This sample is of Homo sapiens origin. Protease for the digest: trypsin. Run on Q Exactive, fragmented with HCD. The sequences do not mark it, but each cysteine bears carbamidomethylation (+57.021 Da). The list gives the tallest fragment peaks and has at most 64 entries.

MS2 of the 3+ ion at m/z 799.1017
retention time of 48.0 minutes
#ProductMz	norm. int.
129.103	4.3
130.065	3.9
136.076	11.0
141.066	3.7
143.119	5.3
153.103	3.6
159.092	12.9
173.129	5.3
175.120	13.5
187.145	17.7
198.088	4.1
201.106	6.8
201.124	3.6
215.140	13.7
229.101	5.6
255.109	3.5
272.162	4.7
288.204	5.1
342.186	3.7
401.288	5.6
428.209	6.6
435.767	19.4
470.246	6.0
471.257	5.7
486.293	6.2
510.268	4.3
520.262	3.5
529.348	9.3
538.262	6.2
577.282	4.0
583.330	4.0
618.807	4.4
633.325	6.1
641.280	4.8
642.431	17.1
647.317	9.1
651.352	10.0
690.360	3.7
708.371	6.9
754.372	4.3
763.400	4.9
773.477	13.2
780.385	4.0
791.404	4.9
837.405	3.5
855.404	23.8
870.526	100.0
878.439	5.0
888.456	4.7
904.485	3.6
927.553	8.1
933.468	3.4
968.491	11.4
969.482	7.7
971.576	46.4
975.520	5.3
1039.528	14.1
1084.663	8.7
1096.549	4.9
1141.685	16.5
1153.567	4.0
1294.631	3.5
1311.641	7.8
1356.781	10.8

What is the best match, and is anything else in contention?
TLADHLGM(ox)IAGGTGITPMLQLIR (prob. 0.99)

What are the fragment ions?
* 175.120 = y1
* 288.204 = y2
* 401.288 = y3
* 529.348 = y4
* 642.431 = y5
* 773.477 = y6
* 870.526 = y7
* 435.767 = y7(2+)
* 971.576 = y8
* 486.293 = y8(2+)
* 1084.663 = y9
* 1141.685 = y10
* 1356.781 = y13
* 215.140 = b2
* 538.262 = b5
* 651.352 = b6
* 708.371 = b7
* 855.404 = b8
* 428.209 = b8(2+)
* 968.491 = b9
* 1039.528 = b10
* 520.262 = b10(2+)
* 1096.549 = b11
* 1153.567 = b12
* 577.282 = b12(2+)
* 1311.641 = b14
* 763.400 = b16(2+)
* 690.360 = b7-H2O
* 791.404 = b8-CH4SO
* 837.405 = b8-H2O
* 618.807 = b13-H2O(2+)
* 647.317 = b14-H2O(2+)
* 187.145 = a2
* 510.268 = a5
* 201.106 = internal PM-CO
* 229.101 = internal PM
* 272.162 = internal TGI
* 342.186 = internal PML
* 470.246 = internal PMLQ
* 583.330 = internal PMLQL

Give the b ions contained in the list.
b2, b5, b6, b7, b8, b9, b10, b11, b12, b14 and b16.

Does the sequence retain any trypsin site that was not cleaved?
No, none.

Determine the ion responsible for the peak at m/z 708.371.
Assignment for m/z 708.371: b7, i.e. the first 7 residues (TLADHLG), charge 1+.

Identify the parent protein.
NADH-cytochrome b5 reductase 2 (CYB5R2, Q6BCY4), residues 145 to 167.